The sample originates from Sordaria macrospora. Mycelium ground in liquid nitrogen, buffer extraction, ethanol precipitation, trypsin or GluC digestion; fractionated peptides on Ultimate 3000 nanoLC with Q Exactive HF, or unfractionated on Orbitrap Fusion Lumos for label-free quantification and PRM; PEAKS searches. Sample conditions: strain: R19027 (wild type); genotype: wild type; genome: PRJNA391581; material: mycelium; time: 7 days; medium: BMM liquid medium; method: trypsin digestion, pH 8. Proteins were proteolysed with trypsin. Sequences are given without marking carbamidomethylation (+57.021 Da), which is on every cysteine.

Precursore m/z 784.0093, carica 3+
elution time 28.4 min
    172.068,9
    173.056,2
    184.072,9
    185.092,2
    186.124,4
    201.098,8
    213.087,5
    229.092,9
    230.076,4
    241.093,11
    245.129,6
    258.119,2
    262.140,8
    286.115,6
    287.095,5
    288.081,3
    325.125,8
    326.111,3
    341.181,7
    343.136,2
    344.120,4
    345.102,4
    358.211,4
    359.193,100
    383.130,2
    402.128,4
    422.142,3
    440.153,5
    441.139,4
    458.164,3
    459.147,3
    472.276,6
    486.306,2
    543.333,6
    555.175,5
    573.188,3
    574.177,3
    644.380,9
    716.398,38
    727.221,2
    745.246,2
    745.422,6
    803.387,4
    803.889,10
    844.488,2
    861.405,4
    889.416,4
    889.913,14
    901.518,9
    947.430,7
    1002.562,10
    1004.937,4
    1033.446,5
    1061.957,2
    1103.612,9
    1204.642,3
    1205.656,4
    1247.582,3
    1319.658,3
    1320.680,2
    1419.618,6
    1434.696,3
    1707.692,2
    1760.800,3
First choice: GGGGGGDDGDGNDDTTTGKPFIPDK (very strong, 99%)
Theoretical neutral mass: 2348.9993 Da; Mass error: +2.9 ppm; Share of listed intensity explained: 68%; Cleavages seen: 15 of 24; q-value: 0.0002; Protein: Glutaminase A (SMACR_02525, A0A8S8ZQD4); Protein positions: 704-728; Organism: Sordaria macrospora; Neutral mass: 2349.006 Da
Annotation: 359.193 y3 | 716.398 y6 | 1002.562 y9 | 229.092 b4 | 901.518 y8 | 1103.612 y10 | 262.140 y2 | 325.125 b6-H2O | 201.098 a4 | 341.181 y3-H2O | 472.276 y4 | 286.115 b5 | 245.129 PF internal | 440.153 b7-H2O | 213.087 PD internal | 555.175 b8-H2O | 186.124 GK internal | 803.387 y15²⁺ | 345.102 NDD internal | 358.211 PFI internal | 402.128 DGND internal | 230.076 ND internal | 344.120 GDGN internal | 889.416 y17²⁺ | 573.188 b8 | 1760.800 y17-NH3 | 288.081 GDD internal | 1434.696 y13 | 458.164 b7 | 745.246 b10 | 844.488 y7 | 343.136 b6 | 185.092 PD-CO internal | 173.056 GD internal | 486.306 KPFI internal | 258.119 a5 | 727.221 b10-H2O